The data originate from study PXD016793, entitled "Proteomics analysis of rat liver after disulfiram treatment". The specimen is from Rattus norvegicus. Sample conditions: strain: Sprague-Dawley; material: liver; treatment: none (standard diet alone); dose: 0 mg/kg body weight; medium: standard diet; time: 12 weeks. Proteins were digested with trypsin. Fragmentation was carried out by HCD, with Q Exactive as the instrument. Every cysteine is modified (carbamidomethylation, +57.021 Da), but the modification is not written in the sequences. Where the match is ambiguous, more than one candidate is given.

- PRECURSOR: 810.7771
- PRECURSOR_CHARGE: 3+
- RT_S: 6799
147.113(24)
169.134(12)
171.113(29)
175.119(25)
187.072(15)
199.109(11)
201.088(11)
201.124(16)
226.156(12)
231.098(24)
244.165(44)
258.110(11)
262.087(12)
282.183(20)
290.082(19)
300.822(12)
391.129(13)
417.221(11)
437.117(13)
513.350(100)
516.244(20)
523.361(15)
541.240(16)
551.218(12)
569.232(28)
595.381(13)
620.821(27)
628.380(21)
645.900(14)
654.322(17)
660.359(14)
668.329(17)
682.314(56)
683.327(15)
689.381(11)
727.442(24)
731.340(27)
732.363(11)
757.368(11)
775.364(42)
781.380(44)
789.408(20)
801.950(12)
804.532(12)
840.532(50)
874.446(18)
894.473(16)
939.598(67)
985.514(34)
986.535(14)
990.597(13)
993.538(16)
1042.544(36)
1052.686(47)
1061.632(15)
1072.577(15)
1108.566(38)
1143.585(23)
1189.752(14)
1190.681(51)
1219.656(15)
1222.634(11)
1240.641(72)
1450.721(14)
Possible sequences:
* KLPLAPALGEAEPTGPVETSDLPK [near certain, 99%]
Molecular formula: C109H180N26O36
Calculated mass: 2429.3054 Da
Precursor error: +1.7 ppm
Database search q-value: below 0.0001
Source protein: Cyclin-K (Ccnk, A1L1L5)
Position in protein: 384-407
Organism: Rattus norvegicus
Precursor neutral mass: 2429.309 Da
Order taken from the database: K1-A5, P6-L8, G9-E10, P16-V17, T19-L22
Interpreted peaks: 147.113 = y1, 226.156 = y2-18, 244.165 = y2, 258.110 = int(GEA), 282.183 = int(PLA), 523.361 = b5, 620.821 = y12^2, 660.359 = y6, 789.408 = y7, 804.532 = b8, 985.514 = y9, 990.597 = b10, 1042.544 = y10, 1061.632 = b11, 1143.585 = y11, 1190.681 = b12, 1222.634 = y12-18, 1240.641 = y12